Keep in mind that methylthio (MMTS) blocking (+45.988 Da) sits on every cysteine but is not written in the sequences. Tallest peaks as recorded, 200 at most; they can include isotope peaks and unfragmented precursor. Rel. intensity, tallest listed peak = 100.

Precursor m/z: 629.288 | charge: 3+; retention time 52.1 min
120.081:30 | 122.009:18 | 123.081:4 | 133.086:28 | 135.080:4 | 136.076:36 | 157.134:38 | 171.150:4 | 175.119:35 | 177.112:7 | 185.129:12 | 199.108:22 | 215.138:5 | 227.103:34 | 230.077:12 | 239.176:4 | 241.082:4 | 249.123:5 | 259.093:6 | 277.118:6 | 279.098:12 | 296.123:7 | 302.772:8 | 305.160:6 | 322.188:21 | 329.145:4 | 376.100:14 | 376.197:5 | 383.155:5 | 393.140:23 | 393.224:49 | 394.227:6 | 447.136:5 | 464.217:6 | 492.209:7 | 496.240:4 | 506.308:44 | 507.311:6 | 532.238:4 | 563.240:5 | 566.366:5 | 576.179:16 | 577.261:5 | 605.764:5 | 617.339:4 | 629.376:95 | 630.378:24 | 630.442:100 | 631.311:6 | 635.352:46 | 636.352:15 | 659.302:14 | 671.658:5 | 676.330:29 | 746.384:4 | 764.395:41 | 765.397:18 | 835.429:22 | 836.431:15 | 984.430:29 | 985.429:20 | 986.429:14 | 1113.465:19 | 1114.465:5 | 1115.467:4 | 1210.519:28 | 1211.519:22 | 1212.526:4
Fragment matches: y1+ +R (175.119) | y2+ +F (322.188) | y3+ +A (393.224) | y4+ +L (506.308) | y5+ +E (635.352) | y6+ +E (764.395) | y7+ +A (835.429) | y8+ +C (984.430) | y9+ +E (1113.465) | y10+ +P (1210.519) | y10++ (605.764) | b2+ +AL (185.129) | b5+ +YDN (577.261) | b6+ +V (676.330) | y2-NH3+ (305.160) | y3-NH3+ (376.197) | y5-H2O+ (617.339) | y6-H2O+ (746.384) | b6-NH3+ (659.302) | a2+ (157.134) | int. PE-CO (199.108) | int. PE (227.103) | int. DN (230.077) | int. EE-H2O (241.082) | int. EE (259.093) | int. YD (279.098) | int. DNV (329.145) | int. PEC (376.100) | int. YDN (393.140) | int. PECA (447.136) | int. YDNV (492.209) | int. PECAE (576.179) | Imm-F (120.081) | Imm-Y (136.076) | y3+ 13C (394.227) | y4+ 13C (507.311) | y5+ 13C (636.352) | y6+ 13C (765.397) | y7+ 13C (836.431) | y8+ 13C (985.429) | y8+ 13C2 (986.429) | y9+ 13C (1114.465) | y9+ 13C2 (1115.467) | y10+ 13C (1211.519) | y10+ 13C2 (1212.526)
Rank 1: ALYDNVPECAEELAFR
Reliability: confident
Runners-up: none in contention
PTMs: only the fixed ones; Molecular formula: C82H124N20O27S2; Calculated monoisotopic mass: 1884.8386 Da; Share of listed intensity explained: 69%; Bond coverage: 12 of 15; From protein: Enhancer of filamentation 1 (NEDD9, Q14511); Position in protein: 10-25; Species: Homo sapiens; Residues the ladder does not order: A1-L2, Y3-N5

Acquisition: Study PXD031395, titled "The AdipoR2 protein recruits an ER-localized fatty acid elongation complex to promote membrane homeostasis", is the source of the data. Organisms in this study: Caenorhabditis elegans and Homo sapiens. Recorded for this sample: strain: HEK293; material: cells; genotype: HA::AdipoR2 stable expression; extract: anti-HA immunoprecipitate; method: Q Exactive HF, HCD. Enzyme used for proteolysis: trypsin. The technique used to fragment the peptides was HCD.